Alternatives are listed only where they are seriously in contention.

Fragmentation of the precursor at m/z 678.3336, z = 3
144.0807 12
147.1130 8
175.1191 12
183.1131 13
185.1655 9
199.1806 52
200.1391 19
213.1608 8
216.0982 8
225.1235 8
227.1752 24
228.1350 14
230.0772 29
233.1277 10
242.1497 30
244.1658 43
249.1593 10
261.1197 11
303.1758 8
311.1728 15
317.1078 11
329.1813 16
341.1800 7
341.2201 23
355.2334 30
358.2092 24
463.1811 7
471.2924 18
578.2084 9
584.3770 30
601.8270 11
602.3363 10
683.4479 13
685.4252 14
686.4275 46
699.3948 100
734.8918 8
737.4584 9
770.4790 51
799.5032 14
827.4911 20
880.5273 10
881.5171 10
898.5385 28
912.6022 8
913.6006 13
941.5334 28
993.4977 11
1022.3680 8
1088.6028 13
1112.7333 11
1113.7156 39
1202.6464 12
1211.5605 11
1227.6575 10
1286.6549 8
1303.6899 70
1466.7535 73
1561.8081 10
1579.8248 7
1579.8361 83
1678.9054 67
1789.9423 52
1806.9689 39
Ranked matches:
* DNSPYSDDQLQSVLLNPK, probability 99%
Modifications: none
Formula: C87H137N23O33
Backbone bonds with an ion: 11 of 17
From protein: Fatty acid synthase subunit alpha (SMACR_00841, A0A8S8ZM27)
Protein's organism: Sordaria macrospora
Measured neutral mass: 2031.979 Da
Residues the ladder does not order: D1-N2, P4-Q9
Peaks accounted for: [(147.1130, "y1"), (230.0772, "b2"), (244.1658, "y2"), (311.1728, "int LQS-H2O"), (317.1078, "b3"), (329.1813, "int LQS"), (341.1800, "y3-NH3"), (341.2201, "int LLN"), (358.2092, "y3"), (463.1811, "int PYSD"), (471.2924, "y4"), (578.2084, "int PYSDD"), (584.3770, "y5"), (683.4479, "y6"), (770.4790, "y7"), (880.5273, "y8-H2O"), (881.5171, "y8-NH3"), (898.5385, "y8"), (1022.3680, "b9")]

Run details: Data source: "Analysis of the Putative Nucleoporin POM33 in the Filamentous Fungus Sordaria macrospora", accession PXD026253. Source organism: Sordaria macrospora. Sample details: material: mycelium; medium: biomalt maize medium (BMM), liquid; time: 3 days growth; extract: anti-TagRFP-T pulldown, in-gel tryptic digest. enzyme=trypsin. Instrument = Q Exactive HF. Fragment peaks have been charge-reduced to 1+ wherever their charge could be determined.